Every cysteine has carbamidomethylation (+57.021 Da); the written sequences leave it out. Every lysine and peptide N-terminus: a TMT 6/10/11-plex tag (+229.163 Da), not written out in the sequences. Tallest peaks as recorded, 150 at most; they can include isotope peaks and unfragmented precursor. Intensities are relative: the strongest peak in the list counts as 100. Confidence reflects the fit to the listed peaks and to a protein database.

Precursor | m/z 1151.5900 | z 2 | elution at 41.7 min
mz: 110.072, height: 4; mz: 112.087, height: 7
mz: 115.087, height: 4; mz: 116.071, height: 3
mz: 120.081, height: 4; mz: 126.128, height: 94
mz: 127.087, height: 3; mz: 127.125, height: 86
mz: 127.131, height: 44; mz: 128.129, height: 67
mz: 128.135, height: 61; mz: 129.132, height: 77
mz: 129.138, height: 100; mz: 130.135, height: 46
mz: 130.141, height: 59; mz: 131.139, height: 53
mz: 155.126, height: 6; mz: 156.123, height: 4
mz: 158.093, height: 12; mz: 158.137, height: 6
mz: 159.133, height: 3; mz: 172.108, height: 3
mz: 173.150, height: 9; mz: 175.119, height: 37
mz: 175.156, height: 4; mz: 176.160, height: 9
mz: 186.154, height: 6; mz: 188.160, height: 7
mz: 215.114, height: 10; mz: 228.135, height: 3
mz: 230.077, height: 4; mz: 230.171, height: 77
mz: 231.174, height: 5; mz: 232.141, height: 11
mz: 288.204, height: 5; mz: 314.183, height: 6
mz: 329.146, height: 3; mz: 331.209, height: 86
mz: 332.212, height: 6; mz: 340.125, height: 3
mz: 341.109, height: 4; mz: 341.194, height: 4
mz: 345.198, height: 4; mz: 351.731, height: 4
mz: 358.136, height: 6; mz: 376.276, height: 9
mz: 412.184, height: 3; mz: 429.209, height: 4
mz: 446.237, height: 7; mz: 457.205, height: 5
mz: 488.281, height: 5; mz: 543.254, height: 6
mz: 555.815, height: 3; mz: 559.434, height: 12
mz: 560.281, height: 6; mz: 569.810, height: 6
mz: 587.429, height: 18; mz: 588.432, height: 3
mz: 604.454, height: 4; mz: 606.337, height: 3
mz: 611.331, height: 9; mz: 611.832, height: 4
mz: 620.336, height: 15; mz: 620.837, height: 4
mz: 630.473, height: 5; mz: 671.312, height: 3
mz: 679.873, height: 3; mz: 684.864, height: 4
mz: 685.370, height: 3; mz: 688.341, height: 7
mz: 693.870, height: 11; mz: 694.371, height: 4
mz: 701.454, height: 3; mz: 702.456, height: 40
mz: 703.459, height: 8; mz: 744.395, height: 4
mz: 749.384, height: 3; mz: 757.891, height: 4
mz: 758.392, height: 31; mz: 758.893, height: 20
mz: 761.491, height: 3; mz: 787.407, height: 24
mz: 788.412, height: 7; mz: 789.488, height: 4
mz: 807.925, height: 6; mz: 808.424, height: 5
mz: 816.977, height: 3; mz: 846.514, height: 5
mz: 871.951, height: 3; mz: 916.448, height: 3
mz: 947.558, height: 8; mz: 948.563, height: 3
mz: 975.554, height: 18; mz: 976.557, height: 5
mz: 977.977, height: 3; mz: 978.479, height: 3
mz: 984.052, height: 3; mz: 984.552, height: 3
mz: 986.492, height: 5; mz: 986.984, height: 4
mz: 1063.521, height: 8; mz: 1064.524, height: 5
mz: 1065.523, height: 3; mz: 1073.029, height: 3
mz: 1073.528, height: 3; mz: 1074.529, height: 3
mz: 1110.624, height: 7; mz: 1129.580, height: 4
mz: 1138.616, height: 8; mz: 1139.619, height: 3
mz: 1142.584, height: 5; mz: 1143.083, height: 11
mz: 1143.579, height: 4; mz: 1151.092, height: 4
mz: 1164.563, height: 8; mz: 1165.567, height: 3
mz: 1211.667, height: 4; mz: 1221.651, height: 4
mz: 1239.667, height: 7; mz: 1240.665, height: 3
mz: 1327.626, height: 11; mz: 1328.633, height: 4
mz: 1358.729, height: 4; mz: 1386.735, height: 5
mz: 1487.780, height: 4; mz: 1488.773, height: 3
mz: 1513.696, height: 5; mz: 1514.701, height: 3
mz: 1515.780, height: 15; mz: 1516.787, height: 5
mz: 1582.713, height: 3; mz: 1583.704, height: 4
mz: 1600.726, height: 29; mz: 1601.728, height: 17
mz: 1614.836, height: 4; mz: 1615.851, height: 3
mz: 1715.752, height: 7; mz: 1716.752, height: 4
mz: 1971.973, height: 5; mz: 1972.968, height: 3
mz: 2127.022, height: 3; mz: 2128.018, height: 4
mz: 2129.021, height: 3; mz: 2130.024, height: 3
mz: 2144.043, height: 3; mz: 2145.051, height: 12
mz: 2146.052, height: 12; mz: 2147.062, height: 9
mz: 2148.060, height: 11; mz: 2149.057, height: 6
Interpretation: KDSGEYTFEVQNDVGR
Reliability: secure
Modifications: only the fixed ones | Calculated mass: 2301.1643 Da | Error: +0.5 ppm | Share of listed intensity explained: 85% | Bonds covered: 15 of 15 | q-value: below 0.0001 | Source protein: Titin (Ttn, A2ASS6) | Neutral mass: 2301.165 Da
Fragment annotation: 175.119: y1+; 232.141: y2+; 331.209: y3+; 446.237: y4+; 560.281: y5+; 688.341: y6+; 787.407: y7+; 916.448: y8+; 1063.521: y9+; 1164.563: y10+; 1327.626: y11+; 1513.696: y13+; 1600.726: y14+; 1715.752: y15+; 587.429: b1+; 702.456: b2+; 789.488: b3+; 846.514: b4+; 975.554: b5+; 1138.616: b6+; 1239.667: b7+; 1386.735: b8+; 693.870: b8++; 1515.780: b9+; 758.392: b9++; 1614.836: b10+; 807.925: b10++; 871.951: b11++; 1971.973: b13+; 986.492: b13++; 158.093: y1-NH3+; 215.114: y2-NH3+; 314.183: y3-NH3+; 429.209: y4-NH3+; 543.254: y5-NH3+; 671.312: y6-NH3+; 1582.713: y14-H2O+; 1583.704: y14-NH3+; 1221.651: b7-H2O+; 684.864: b8-H2O++; 749.384: b9-H2O++; 977.977: b13-NH3++; 559.434: a1+; 761.491: a3+; 947.558: a5+; 1110.624: a6+; 1211.667: a7+; 1358.729: a8+; 1487.780: a9+; 1142.584: parent-H2O++; 1143.083: parent-NH3++; 228.135: VQ internal; 230.077: ND internal; 329.146: NDV internal; 358.136: QND internal; 412.184: YTF internal; 457.205: VQND internal; 112.087: immonium R-NH3; 120.081: immonium F; 230.171: tag ion; 126.128: tag reporter; 127.125: tag reporter; 127.131: tag reporter; 128.129: tag reporter; 128.135: tag reporter; 129.132: tag reporter; 129.138: tag reporter; 130.135: tag reporter; 130.141: tag reporter; 131.139: tag reporter; 231.174: tag ion isotope; 332.212: y3+ isotope; 588.432: b1+ isotope; 685.370: b8-H2O++ isotope; 694.371: b8++ isotope; 703.459: b2+ isotope; 758.893: b9++ isotope; 788.412: y7+ isotope; 808.424: b10++ isotope; 948.563: a5+ isotope; 976.557: b5+ isotope; 978.479: b13-NH3++ isotope; 1064.524: y9+ isotope; 1065.523: y9+ 2nd isotope; 1139.619: b6+ isotope; 1143.579: parent-NH3++ isotope; 1165.567: y10+ isotope; 1240.665: b7+ isotope; 1328.633: y11+ isotope; 1488.773: a9+ isotope; 1514.701: y13+ isotope; 1516.787: b9+ isotope; 1601.728: y14+ isotope; 1615.851: b10+ isotope; 1716.752: y15+ isotope; 1972.968: b13+ isotope

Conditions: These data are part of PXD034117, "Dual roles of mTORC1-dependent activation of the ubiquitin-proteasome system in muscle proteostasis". Source species: Mus musculus. Recorded for this sample: material: skeletal muscle. Proteolysis: trypsin. Spectra from Q Exactive HF.